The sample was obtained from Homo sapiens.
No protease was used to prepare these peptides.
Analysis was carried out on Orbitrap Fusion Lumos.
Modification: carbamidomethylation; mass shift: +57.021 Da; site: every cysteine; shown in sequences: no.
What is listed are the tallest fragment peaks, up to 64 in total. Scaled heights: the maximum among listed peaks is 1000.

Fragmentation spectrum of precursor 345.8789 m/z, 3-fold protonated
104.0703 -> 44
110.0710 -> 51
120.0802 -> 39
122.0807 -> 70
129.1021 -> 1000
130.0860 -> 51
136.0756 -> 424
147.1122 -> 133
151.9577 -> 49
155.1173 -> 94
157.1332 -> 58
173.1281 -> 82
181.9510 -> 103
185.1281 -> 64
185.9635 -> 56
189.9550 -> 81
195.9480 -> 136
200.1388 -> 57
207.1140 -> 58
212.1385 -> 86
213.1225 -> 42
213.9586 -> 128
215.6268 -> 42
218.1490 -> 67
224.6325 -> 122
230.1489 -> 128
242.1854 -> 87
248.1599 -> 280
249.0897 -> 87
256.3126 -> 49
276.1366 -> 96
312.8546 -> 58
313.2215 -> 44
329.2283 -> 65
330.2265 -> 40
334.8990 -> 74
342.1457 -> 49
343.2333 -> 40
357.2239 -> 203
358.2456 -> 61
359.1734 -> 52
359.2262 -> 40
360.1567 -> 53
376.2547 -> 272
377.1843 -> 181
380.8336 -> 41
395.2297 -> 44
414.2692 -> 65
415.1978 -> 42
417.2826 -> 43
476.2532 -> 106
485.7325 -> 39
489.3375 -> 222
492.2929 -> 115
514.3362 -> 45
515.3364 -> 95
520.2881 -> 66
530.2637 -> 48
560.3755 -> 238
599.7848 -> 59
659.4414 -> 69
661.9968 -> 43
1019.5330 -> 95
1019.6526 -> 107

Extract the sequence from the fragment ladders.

Taking the precursor at m/z 345.8789 with its charge of 3+, we get a neutral mass of 1034.615 Da.

Here is the y series, read from the C-terminus and starting from water plus a proton (19.018):
y1 147.1122: +128.0944 = K
y2 248.1599: +101.0477 = T
y3 376.2547: +128.0948 = K
y4 489.3375: +113.0828 = L/I
y5 560.3755: +71.0380 = A
y6 659.4414: +99.0659 = V
From the last y ion to the whole peptide (MH+): 376.18 = an unread stretch

For the b series, read from the N-terminus and start from a proton (1.007):
b2 276.1366: +275.1293 = a gap that could be F + Q, or K + M(+15.99)
b3 377.1843: +101.0477 = T
b4 476.2532: +99.0689 = V

Result: [275.1293 Da]TVALKTK, incomplete where a mass is shown. L stands for leucine or isoleucine, which have the same mass.

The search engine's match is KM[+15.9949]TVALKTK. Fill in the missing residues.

Gap 275.1293 -> KM[+15.9949] (275.130)
Peptide mass: 1034.616 Da (calculated).

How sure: secure, 99%
Assigned peaks:
* 147.1122 = y1
* 248.1599 = y2
* 376.2547 = y3
* 489.3375 = y4
* 560.3755 = y5
* 659.4414 = y6
* 330.2265 = y6(2+)
* 276.1366 = b2
* 377.1843 = b3
* 476.2532 = b4
* 129.1021 = y1-H2O
* 130.0860 = y1-NH3
* 230.1489 = y2-H2O
* 358.2456 = y3-H2O
* 359.2262 = y3-NH3
* 212.1385 = b2-CH4SO
* 359.1734 = b3-H2O
* 360.1567 = b3-NH3
* 530.2637 = b5-NH3
* 313.2215 = int. ALK
* 343.2333 = int. LKT
* 414.2692 = int. ALKT